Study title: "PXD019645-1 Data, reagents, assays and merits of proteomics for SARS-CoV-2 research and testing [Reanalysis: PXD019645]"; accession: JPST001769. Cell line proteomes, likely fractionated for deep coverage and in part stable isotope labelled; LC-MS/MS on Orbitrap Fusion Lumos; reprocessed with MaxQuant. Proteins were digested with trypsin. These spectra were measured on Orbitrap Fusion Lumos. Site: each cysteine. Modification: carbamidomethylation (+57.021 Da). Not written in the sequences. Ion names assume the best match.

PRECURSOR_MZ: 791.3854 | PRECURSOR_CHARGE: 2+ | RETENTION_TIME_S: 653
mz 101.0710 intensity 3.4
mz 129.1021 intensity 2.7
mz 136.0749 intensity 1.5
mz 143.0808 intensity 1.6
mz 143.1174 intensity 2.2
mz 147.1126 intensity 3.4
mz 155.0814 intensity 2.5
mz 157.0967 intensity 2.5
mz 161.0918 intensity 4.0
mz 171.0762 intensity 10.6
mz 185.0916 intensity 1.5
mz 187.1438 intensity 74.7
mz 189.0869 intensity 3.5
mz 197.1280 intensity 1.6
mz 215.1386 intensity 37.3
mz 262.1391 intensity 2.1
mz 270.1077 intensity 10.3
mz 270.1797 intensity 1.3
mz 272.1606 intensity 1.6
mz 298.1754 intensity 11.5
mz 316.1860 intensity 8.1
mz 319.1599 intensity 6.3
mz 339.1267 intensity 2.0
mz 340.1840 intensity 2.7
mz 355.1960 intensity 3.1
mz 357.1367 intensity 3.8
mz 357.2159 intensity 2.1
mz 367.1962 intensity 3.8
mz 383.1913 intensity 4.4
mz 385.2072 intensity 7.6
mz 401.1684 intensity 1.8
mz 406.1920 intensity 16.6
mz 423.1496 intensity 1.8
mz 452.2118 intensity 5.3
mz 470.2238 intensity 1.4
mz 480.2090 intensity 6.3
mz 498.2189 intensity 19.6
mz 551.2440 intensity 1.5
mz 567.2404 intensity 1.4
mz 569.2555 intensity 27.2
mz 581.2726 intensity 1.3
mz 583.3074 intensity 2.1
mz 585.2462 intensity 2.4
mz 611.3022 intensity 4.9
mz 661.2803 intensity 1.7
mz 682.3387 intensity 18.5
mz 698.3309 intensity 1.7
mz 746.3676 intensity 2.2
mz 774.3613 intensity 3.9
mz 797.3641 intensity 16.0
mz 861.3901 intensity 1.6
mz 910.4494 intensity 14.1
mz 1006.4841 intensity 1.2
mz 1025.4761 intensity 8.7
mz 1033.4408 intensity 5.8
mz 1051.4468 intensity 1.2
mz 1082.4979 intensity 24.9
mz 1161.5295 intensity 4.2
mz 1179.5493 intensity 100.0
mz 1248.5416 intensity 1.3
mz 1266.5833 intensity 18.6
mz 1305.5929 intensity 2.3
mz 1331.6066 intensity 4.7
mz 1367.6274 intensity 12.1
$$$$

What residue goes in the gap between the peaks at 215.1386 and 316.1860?
A gap of 101.0474 fits threonine (T), residue mass 101.0477.

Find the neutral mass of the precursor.
1580.756 Da, i.e. (m/z − 1.00728) × 2.

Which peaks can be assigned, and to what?
y1 +K at 147.1126, y2 +D at 262.1391, y3 +G at 319.1599, y4 +S at 406.1920, y5 +Y at 569.2555, y6 +I at 682.3387, y7 +D at 797.3641, y8 +L at 910.4494, y9 +D at 1025.4761, y10 +G at 1082.4979, y11 +P at 1179.5493, y12 +S at 1266.5833, y13 +T at 1367.6274, b2 +TL at 215.1386, b3 +T at 316.1860, y1-H2O at 129.1021, y5-H2O at 551.2440, y11-H2O at 1161.5295, y11-H2O^2 at 581.2726, b2-H2O at 197.1280, b3-H2O at 298.1754, b4-H2O at 385.2072, a2 at 187.1438, int. PG at 155.0814, int. SP-CO at 157.0967, int. TS-CO at 161.0918, int. TS-H2O at 171.0762, int. SP at 185.0916, int. TS at 189.0869, int. PGD at 270.1077, int. SPGD at 357.1367, int. PGDL at 383.1913, int. GDLD at 401.1684, int. YSGD at 423.1496, int. PGDLD at 498.2189, int. PGDLDI at 611.3022, Imm-Y at 136.0749

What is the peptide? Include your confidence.
TLTSPGDLDIYSGDK (confidence 99%)

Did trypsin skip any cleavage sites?
Zero.